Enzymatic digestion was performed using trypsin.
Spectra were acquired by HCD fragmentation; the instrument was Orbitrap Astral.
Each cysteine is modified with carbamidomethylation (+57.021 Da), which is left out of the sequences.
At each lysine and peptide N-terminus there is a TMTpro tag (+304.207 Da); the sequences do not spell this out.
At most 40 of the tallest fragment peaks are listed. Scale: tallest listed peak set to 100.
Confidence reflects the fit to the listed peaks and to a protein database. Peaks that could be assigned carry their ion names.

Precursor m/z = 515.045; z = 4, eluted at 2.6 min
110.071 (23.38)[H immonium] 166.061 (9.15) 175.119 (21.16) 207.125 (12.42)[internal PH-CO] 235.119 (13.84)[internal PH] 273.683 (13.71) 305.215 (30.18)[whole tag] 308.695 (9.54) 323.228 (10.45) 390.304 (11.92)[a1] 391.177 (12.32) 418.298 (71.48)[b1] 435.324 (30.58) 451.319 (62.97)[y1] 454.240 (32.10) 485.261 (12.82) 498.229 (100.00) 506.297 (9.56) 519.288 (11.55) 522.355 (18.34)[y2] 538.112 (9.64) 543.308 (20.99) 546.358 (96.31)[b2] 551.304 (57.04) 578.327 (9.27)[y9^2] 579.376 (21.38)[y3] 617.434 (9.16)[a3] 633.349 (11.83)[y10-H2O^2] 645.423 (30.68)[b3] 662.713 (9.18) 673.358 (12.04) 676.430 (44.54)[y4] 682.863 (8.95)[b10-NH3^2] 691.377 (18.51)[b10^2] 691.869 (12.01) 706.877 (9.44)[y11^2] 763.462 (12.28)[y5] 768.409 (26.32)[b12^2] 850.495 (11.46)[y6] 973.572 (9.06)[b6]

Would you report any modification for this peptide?
No.

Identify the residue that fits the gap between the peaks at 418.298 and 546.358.
The distance between the peaks is 128.060, which fits the residue mass of glutamine (Q), 128.059.

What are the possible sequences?
LQVEQAPHSSPGAK
Confidence: very strong, 99%

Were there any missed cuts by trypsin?
The peptide contains none.

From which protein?
Guanosine-3',5'-bis(diphosphate) 3'-pyrophosphohydrolase MESH1 (HDDC3, Q8N4P3), residues 103 to 116.